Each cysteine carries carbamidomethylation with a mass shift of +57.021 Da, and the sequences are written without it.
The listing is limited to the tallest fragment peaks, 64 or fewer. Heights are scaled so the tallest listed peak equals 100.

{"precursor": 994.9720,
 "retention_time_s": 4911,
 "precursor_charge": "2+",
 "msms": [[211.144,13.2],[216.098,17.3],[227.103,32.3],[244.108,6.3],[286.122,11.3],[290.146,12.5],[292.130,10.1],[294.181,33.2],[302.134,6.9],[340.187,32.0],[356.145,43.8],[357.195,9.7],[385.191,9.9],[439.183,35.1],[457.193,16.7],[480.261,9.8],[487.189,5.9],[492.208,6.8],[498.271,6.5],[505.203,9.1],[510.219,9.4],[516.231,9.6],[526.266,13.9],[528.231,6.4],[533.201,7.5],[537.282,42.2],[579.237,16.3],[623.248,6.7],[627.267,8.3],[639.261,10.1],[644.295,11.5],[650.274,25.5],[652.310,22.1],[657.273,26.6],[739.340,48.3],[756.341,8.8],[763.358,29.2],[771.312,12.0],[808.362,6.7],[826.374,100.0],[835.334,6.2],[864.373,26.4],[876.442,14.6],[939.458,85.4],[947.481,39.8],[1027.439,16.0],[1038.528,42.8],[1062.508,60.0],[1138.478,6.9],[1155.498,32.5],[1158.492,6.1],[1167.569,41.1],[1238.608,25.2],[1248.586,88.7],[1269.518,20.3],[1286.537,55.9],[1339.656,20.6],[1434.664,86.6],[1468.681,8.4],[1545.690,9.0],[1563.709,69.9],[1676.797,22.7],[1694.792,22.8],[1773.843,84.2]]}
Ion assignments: b2 at 216.10, y2 at 290.15, internal PIE at 340.19, y4 at 492.21, internal PIEW at 526.27, y5 at 579.24, y6 at 650.27, y7 at 763.36, y8 at 876.44, y9 at 947.48, y10 at 1062.51, y11 at 1248.59, y12 at 1434.66, y13-H2O at 1545.69, y13 at 1563.71, y14 at 1676.80, y15 at 1773.84
Shortlist:
* SQPIEWWDALLASSDDR	secure
Chemical formula: C88H129N23O30
Intensity explained: 38%
Source protein: CobW/P47K family protein (FUT82_05620, A0A0B7GWV0)
Location: 180-196

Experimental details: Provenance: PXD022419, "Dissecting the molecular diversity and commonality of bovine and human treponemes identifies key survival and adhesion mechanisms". Recorded for this sample: organism: Treponema phagedenis; material: cell pellet. Proteolytic enzyme: trypsin. Acquisition instrument: Q Exactive.